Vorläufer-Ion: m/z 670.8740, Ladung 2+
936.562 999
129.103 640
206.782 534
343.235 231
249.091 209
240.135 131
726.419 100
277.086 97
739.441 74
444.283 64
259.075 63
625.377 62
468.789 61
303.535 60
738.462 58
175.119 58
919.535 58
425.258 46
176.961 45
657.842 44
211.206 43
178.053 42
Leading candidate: M[Oxidation]EKPLTLSHIR (confidence 99%)
Mods: oxidation on M1
Calculated monoisotopic mass: 1339.7282 Da
Share of listed intensity explained: 47%
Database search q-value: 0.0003
Source protein: HTH-type sugar sensing transcriptional regulator TrmBL1 (trmBL1, Q8U4G4)
Location: 255-265
Taxon: Pyrococcus furiosus
Order taken from the database: M1-E2, P4-L5, L7-S8, H9-I10
Ions assigned:
- 936.56: y8
- 249.09: a2
- 726.42: y6
- 277.09: b2
- 259.08: b2-H2O
- 625.38: y5
- 468.79: y8^2
- 175.12: y1
- 919.54: y8-NH3
- 425.26: y3

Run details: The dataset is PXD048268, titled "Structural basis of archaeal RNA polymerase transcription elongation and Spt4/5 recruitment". The origin of the sample is Pyrococcus furiosus. The peptides result from digestion with trypsin. Run on Q Exactive HF.